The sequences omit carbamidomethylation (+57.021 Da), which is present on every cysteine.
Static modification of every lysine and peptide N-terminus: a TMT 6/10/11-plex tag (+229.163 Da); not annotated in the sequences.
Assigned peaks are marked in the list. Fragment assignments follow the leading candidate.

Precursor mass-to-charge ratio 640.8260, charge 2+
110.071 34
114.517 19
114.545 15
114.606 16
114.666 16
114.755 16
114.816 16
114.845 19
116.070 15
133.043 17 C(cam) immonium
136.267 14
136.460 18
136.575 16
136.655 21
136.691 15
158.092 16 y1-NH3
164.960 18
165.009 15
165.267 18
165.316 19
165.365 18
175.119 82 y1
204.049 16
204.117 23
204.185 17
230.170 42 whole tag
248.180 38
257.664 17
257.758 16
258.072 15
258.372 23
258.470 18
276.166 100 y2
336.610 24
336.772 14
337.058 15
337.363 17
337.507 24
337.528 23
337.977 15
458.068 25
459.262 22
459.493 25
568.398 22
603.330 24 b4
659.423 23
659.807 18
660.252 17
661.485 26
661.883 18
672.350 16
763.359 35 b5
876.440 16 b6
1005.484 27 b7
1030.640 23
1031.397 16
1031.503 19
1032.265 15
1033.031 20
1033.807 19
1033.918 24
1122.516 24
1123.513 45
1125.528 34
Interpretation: STGQCLETR
Est. probability: 99%
Mods: only the fixed ones
Molecular formula: C48[13C]4H90N15[15N]O19S
Matched intensity: 25%
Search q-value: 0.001
Protein: NHS-like protein 1 (Nhsl1, Q8CAF4)
Organism: Mus musculus
Stretches of unproven order: S1-Q4

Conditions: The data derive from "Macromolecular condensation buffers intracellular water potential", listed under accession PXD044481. The sample comes from Mus musculus. Experimental condition: material: primary lung fibroblasts; tmt channels: control, hypoosmotic, hyperosmotic, low temperature, high temperature (duplicates) mixed in one run. Digestion enzyme: trypsin. Fragmentation was carried out by HCD, with Q Exactive as the instrument.